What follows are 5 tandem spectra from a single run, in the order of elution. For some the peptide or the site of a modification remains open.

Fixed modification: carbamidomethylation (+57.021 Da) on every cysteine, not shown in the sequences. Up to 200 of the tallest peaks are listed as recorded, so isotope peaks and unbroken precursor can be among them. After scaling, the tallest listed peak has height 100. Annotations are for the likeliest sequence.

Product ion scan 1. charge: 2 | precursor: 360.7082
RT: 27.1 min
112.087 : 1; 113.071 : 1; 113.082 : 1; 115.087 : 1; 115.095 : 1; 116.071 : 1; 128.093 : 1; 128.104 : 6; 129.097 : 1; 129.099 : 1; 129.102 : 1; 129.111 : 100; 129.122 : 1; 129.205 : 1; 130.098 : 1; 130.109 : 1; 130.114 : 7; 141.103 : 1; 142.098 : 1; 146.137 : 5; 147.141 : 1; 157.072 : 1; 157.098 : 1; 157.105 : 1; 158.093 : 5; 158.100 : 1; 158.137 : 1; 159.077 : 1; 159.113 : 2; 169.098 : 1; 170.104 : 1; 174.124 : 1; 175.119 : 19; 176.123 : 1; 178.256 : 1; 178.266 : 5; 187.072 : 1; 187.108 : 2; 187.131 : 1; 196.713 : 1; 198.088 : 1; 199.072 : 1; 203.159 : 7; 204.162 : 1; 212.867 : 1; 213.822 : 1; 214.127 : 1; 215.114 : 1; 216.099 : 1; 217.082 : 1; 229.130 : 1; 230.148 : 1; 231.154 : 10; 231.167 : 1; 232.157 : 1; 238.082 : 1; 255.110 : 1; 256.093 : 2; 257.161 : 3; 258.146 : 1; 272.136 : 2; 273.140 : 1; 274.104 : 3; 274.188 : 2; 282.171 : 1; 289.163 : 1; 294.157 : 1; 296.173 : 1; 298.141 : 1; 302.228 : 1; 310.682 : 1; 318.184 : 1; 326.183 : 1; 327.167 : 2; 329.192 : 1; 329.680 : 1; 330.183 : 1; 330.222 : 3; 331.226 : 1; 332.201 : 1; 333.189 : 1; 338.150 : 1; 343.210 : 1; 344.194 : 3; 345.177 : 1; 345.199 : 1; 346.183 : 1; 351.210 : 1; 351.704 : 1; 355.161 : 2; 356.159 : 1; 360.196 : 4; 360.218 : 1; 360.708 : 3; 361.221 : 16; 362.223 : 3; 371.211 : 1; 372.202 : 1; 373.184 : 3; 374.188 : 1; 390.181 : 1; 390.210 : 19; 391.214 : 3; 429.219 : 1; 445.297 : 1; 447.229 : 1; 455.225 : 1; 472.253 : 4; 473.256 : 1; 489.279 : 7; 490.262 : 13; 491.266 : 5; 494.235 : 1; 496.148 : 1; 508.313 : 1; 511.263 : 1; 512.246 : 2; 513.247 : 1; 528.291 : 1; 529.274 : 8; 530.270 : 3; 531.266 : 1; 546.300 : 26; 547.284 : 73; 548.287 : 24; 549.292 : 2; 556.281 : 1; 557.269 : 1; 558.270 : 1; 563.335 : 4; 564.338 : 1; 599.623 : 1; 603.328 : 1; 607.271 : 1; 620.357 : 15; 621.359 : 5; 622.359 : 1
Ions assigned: nothing assigned
Best candidate: no reliable match

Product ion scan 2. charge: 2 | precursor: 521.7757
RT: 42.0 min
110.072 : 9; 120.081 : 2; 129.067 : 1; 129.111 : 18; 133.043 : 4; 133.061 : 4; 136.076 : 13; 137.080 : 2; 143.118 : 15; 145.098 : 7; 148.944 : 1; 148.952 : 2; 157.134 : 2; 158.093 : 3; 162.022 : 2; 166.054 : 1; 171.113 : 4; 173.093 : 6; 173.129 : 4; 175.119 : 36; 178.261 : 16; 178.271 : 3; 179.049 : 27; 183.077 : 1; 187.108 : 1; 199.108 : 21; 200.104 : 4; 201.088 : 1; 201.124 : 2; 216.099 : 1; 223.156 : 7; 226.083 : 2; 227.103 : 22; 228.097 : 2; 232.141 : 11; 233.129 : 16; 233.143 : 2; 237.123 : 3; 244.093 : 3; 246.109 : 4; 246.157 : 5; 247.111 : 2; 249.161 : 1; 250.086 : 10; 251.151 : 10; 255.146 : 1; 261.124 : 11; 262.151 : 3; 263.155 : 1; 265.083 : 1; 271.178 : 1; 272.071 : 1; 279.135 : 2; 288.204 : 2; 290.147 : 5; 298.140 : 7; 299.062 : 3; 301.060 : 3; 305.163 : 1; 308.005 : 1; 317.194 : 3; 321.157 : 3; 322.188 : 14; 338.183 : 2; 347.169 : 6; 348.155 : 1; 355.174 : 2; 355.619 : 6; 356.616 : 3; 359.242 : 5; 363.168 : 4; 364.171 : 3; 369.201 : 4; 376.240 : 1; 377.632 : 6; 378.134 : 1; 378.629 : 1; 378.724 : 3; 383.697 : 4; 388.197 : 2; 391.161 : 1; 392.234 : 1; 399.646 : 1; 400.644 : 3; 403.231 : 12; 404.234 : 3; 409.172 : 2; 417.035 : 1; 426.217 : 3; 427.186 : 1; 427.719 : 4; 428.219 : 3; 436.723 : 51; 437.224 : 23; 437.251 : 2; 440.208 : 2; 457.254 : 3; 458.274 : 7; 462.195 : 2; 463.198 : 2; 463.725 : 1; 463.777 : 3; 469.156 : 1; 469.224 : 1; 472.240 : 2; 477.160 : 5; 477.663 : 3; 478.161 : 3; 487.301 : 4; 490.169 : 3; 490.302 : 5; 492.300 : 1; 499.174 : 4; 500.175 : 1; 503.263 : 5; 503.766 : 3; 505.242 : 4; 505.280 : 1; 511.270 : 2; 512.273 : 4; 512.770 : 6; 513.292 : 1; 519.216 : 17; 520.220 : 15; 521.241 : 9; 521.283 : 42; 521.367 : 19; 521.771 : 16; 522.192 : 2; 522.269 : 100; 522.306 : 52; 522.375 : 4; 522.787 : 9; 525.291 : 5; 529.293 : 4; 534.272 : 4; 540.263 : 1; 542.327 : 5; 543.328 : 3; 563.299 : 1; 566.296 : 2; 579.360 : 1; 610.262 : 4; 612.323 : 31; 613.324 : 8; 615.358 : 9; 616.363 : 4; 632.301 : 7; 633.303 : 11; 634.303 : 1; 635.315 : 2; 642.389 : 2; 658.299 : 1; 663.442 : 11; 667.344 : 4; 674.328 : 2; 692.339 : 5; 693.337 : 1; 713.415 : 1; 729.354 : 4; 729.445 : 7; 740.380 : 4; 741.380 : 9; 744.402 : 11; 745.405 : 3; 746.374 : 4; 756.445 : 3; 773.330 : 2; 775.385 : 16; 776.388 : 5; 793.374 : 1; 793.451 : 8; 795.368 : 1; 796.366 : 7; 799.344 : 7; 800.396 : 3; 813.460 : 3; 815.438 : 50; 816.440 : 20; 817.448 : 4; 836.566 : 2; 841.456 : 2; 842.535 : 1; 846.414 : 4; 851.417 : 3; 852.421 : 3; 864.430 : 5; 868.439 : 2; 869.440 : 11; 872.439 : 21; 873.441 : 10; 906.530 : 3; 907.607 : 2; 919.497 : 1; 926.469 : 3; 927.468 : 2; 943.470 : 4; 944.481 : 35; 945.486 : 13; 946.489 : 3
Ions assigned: 175.119 y1, 232.141 y2, 369.201 y3, 525.291 y5, 612.323 y6, 775.385 y7, 388.197 y7^2, 872.439 y8, 436.723 y8^2, 171.113 b2, 868.439 b9, 158.093 y1-NH3, 427.719 y8-H2O^2, 143.118 a2, 512.770 p-H2O^2, 348.155 internal PYS, 110.072 imm(H), 136.076 imm(Y), 137.080 imm(Y)+i, 233.143 y2+i, 428.219 y8-H2O^2+i, 437.224 y8^2+i, 613.324 y6+i, 776.388 y7+i, 873.441 y8+i
Best candidate: GIPYSGVHGR (0.95)

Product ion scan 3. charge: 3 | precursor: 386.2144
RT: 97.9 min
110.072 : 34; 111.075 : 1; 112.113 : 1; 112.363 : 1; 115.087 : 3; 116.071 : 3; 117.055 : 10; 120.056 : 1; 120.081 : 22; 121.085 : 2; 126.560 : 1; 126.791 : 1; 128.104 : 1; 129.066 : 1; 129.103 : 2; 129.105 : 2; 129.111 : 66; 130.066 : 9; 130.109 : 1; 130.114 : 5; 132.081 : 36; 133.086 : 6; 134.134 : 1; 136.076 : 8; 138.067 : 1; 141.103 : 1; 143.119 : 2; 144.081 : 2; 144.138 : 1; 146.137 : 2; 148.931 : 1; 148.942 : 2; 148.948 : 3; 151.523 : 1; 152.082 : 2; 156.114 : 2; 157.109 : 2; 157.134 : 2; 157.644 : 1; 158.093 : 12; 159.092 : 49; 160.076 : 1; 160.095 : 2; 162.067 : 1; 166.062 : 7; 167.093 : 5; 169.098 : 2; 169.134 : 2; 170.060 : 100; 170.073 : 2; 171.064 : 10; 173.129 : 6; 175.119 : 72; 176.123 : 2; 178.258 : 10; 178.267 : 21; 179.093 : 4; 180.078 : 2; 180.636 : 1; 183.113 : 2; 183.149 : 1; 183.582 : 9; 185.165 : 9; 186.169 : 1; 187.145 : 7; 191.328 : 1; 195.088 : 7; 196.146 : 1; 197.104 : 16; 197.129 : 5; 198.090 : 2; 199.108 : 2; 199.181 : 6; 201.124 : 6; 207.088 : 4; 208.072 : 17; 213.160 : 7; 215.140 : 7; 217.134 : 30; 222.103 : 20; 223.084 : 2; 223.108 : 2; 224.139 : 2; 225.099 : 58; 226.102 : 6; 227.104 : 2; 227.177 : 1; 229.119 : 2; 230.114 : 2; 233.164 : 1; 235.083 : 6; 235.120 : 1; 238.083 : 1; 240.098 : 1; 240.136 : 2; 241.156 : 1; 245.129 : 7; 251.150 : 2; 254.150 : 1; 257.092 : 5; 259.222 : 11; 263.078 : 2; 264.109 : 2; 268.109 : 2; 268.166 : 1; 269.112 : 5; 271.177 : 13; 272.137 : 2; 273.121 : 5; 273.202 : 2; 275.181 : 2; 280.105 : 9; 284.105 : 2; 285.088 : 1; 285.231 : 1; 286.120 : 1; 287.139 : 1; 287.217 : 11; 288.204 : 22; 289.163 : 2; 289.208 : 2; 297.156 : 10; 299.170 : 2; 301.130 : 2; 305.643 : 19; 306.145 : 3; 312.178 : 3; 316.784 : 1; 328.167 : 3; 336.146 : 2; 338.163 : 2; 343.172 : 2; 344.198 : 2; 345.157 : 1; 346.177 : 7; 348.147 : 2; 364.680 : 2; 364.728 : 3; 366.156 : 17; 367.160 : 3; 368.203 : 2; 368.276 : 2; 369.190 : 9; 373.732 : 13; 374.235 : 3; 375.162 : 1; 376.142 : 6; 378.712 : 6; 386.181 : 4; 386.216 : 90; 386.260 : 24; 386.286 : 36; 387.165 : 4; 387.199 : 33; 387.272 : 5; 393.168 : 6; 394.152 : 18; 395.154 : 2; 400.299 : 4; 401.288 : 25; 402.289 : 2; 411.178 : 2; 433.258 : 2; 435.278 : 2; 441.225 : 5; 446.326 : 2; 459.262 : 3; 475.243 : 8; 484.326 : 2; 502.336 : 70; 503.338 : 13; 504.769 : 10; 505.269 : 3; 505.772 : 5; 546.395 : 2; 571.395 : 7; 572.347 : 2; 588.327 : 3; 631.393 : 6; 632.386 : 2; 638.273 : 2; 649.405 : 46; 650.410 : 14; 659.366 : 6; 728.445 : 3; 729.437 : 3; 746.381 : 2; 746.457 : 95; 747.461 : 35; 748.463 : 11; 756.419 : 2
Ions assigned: 175.119 y1, 288.204 y2, 401.288 y3, 502.336 y4, 649.405 y5, 746.457 y6, 373.732 y6^2, 411.178 b3, 157.109 y1-H2O, 158.093 y1-NH3, 271.177 y2-NH3, 484.326 y4-H2O, 631.393 y5-H2O, 728.445 y6-H2O, 729.437 y6-NH3, 364.728 y6-H2O^2, 433.258 y7-H2O^2, 393.168 b3-H2O, 386.216 p^3, 328.167 internal PFT-H2O, 346.177 internal PFT, 459.262 internal PFTL, 572.347 internal PFTLI, 110.072 imm(H), 120.081 imm(F), 159.092 imm(W), 111.075 imm(H)+i, 121.085 imm(F)+i, 160.095 imm(W)+i, 176.123 y1+i, 289.208 y2+i, 374.235 y6^2+i, 402.289 y3+i, 503.338 y4+i, 650.410 y5+i, 747.461 y6+i, 748.463 y6+2i
Best candidate: WSHPFTLIR (0.99)

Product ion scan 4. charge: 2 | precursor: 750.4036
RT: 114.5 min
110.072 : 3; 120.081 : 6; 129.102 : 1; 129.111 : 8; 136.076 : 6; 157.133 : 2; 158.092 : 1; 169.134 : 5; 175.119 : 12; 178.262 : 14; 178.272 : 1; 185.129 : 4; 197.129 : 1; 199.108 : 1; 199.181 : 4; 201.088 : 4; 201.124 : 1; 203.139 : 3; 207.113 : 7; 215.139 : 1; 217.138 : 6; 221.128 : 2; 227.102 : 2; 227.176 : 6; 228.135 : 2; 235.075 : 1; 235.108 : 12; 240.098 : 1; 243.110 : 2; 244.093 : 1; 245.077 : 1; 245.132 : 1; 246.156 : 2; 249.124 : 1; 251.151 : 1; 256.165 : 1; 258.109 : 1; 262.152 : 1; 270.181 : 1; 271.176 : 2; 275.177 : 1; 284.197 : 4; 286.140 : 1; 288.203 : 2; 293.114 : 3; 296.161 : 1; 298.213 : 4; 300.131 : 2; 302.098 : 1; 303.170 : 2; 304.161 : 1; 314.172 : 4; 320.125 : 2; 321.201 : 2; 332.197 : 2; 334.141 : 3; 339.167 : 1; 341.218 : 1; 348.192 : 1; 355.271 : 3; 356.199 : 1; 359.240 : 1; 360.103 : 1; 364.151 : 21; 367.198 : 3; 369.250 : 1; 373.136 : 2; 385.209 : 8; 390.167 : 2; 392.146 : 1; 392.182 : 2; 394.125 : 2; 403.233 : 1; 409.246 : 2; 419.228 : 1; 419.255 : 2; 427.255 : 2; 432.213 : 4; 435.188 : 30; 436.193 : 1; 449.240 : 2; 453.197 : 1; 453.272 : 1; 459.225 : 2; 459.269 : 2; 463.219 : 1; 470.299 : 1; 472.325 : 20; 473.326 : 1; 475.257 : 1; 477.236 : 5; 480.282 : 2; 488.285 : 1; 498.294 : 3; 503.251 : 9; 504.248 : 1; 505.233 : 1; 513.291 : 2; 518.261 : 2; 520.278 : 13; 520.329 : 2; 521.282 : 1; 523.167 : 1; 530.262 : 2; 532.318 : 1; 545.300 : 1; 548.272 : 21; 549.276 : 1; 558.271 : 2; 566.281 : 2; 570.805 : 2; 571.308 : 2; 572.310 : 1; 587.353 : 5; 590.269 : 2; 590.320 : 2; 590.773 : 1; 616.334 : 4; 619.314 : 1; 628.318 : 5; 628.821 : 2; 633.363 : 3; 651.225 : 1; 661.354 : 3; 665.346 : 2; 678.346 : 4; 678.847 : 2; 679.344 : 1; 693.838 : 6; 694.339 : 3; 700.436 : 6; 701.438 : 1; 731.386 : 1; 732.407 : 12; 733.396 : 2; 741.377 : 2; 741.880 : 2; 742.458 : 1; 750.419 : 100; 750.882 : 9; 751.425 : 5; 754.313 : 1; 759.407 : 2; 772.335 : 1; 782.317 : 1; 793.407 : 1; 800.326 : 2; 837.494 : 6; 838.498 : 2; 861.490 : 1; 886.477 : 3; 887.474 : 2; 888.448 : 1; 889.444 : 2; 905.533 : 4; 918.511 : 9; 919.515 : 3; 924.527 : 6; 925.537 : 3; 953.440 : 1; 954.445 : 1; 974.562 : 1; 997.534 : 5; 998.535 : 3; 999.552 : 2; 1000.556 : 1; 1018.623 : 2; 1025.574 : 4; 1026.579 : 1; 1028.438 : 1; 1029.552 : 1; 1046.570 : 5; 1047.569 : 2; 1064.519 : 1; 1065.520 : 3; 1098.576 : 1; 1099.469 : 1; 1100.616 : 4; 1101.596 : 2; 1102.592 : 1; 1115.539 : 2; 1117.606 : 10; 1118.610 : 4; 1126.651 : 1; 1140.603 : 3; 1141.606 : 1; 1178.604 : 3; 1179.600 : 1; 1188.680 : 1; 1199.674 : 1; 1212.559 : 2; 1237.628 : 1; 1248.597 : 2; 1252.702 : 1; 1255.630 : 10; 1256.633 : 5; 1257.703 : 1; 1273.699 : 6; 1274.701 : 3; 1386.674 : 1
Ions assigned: nothing assigned
Best candidate: no reliable match

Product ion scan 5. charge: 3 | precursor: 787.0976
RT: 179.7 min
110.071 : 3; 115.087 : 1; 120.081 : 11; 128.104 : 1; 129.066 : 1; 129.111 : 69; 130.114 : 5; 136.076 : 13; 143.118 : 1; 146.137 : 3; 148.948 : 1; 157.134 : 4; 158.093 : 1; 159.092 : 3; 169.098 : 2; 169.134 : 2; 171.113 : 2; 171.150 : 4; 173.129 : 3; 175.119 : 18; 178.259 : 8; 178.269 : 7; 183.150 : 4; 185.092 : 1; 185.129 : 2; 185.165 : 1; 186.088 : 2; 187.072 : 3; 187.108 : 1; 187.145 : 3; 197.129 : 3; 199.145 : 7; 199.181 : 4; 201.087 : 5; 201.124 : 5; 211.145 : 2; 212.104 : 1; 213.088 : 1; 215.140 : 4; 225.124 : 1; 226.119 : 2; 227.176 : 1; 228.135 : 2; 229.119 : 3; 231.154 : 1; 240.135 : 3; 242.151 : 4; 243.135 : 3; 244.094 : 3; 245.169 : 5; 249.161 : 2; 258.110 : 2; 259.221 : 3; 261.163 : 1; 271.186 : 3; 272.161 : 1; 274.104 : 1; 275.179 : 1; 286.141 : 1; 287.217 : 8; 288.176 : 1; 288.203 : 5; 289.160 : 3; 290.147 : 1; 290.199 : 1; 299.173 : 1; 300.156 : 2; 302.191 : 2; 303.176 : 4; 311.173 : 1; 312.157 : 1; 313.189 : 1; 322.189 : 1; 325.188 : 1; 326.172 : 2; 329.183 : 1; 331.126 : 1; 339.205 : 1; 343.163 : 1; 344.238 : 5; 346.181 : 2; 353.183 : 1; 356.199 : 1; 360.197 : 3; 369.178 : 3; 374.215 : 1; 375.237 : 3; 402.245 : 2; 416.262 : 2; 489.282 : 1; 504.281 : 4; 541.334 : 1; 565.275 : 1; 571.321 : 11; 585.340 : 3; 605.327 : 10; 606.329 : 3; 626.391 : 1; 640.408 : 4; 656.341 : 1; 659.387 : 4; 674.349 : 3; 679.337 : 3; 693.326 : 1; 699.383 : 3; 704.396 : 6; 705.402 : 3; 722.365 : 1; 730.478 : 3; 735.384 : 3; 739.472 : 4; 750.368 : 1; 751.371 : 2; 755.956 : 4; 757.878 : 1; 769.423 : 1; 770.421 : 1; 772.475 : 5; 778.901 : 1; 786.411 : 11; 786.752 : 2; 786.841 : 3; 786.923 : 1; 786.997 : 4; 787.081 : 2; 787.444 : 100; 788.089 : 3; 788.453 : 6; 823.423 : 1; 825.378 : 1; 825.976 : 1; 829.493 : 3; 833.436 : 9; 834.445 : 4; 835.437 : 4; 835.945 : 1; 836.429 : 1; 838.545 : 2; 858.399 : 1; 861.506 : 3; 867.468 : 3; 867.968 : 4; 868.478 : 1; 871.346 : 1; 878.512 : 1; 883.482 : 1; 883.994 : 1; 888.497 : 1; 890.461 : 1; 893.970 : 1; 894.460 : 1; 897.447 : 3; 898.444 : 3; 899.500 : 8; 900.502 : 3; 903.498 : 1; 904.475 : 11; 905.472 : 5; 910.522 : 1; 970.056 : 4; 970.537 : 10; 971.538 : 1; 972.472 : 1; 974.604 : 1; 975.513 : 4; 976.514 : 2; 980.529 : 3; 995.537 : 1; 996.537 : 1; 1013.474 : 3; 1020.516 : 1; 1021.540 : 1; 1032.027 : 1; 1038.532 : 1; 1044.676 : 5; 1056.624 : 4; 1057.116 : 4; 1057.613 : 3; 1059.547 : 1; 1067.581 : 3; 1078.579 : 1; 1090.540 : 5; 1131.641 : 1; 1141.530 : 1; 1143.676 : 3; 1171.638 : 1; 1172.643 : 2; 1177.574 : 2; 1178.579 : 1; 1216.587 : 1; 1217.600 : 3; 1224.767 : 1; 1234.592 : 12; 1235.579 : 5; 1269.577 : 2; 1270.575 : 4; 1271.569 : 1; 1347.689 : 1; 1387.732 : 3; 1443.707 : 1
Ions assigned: 175.119 y1, 288.203 y2, 375.237 y3, 504.281 y4, 605.327 y5, 704.396 y6, 833.436 y7, 904.475 y8, 975.513 y9, 1090.540 y10, 1177.574 y11, 1234.592 y12, 1347.689 y13, 674.349 y13^2, 199.145 b2, 626.391 b7, 739.472 b8, 838.545 b9, 158.093 y1-NH3, 1216.587 y12-H2O, 171.150 a2, 228.135 internal GLG, 258.110 internal DAA, 272.161 internal TGL, 274.104 internal SDA, 300.156 internal AEV, 329.183 internal TGLG, 331.126 internal GSDA, 606.329 y5+i, 705.402 y6+i, 834.445 y7+i, 905.472 y8+i, 976.514 y9+i, 1178.579 y11+i
Best candidate: VVVTGLGIVSSIGSDAAEVTESLR (0.99)

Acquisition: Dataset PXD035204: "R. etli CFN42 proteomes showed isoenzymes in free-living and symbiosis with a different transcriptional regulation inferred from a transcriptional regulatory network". The sample analysed here came from Rhizobium etli CFN 42. Conditions of this sample: strain: CFN42; material: free-living cells; setting: free-living culture; time: 6 h growth; medium: minimal medium with ammonium chloride and succinate. The proteins were cleaved with trypsin. Which instrument and fragmentation? LTQ and HCD.